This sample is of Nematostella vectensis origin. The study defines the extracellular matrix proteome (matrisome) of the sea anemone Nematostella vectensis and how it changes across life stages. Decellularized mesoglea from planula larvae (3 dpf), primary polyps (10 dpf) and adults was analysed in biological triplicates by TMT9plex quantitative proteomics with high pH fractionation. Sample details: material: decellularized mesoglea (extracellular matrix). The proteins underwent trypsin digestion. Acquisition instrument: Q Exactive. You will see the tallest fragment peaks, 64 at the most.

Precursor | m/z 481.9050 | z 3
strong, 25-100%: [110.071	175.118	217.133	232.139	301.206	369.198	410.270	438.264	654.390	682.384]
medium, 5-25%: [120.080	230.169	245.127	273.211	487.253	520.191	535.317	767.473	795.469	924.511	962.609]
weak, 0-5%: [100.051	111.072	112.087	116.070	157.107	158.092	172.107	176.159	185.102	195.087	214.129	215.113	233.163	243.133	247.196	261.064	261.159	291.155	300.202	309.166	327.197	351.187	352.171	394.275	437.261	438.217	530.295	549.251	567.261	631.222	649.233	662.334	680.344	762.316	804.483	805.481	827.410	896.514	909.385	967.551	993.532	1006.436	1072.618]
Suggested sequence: [TMT6plex]-AHPFIEC[Trioxidation]HGR (high)
PTMs: a TMT 6/10/11-plex tag on the N-terminus and trioxidation on C7; Theoretical neutral mass: 1442.6928 Da; Neutral mass: 1442.693 Da
Labelled peaks:
immonium H	110.071
immonium R-NH3	112.087
immonium F	120.080
y1-H2O	157.107
y1-NH3	158.092
y1	175.118
y3^2	185.102
HG internal	195.087
y2-H2O	214.129
y2-NH3	215.113
PF-CO internal	217.133
cleaved tag	230.169
y2	232.139
FI-CO internal	233.163
IE internal	243.133
PF internal	245.127
FI internal	261.159
a1	273.211
b1	301.206
y3-H2O	351.187
y3-NH3	352.171
y3	369.198
a2	410.270
b2	438.264
PFIE internal	487.253
y4	520.191
b3	535.317
y5-H2O	631.222
y5	649.233
a4	654.390
b4	682.384
y6	762.316
a5	767.473
b5	795.469
a6	896.514
y7	909.385
b6	924.511
y8	1006.436